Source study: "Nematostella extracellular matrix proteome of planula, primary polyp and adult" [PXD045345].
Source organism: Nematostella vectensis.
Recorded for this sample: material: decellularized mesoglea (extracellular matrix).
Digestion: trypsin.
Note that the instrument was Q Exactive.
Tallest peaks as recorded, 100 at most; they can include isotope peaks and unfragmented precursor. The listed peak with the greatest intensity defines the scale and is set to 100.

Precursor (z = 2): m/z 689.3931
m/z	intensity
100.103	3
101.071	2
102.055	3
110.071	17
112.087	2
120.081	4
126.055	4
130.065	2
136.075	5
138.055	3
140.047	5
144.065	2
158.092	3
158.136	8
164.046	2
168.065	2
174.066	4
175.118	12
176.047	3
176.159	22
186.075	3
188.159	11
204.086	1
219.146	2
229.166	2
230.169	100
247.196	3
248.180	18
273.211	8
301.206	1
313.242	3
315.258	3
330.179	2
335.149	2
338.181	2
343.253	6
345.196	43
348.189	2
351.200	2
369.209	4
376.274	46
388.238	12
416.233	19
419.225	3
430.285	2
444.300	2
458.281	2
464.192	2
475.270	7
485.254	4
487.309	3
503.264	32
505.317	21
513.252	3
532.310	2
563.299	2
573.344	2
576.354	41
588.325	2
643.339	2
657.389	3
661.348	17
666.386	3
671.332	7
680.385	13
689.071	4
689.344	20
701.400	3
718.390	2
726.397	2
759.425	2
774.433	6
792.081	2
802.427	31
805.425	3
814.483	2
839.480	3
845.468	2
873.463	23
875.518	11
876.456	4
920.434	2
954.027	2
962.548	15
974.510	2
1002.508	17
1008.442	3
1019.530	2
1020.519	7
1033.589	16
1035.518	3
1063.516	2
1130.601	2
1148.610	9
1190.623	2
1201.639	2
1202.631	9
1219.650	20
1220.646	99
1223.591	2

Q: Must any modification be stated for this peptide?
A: Yes, it carries a TMT 6/10/11-plex tag on the N-terminus and a TMT 6/10/11-plex tag on K8.

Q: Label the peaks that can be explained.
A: y1 +K[TMT6plex] (376.274), y2 +E (505.317), y3 +A (576.354), y5 +WL (875.518), y6 +S (962.548), y7 +A (1033.589), b1 +[TMT6plex]-D (345.196), b2 +A (416.233), b3 +S (503.264), b5 +WL (802.427), b6 +A (873.463), b7 +E (1002.508), y2-H2O (487.309), b3-H2O (485.254), b4-H2O (671.332), a2 (388.238), a3 (475.270), a5 (774.433), a6 (845.468), a7 (974.510), precursor-H2O++ (680.385), Imm-E (102.055), intact tag (230.169)

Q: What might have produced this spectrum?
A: [TMT6plex]-DASWLAEK[TMT6plex], probability 98%

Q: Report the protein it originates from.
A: Succinate--CoA ligase [GDP-forming] subunit beta, mitochondrial (NEMVEDRAFT_v1g163681, A7RX31), residues 207 to 214.

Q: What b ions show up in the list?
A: b1, b2, b3, b5, b6 and b7.

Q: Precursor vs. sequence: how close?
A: Calculation gives m/z 689.3926, hence an error of +0.8 ppm.

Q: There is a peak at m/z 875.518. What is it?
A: You are looking at y5 at m/z 875.518, which corresponds to the last 5 residues (WLAEK), charge 1+.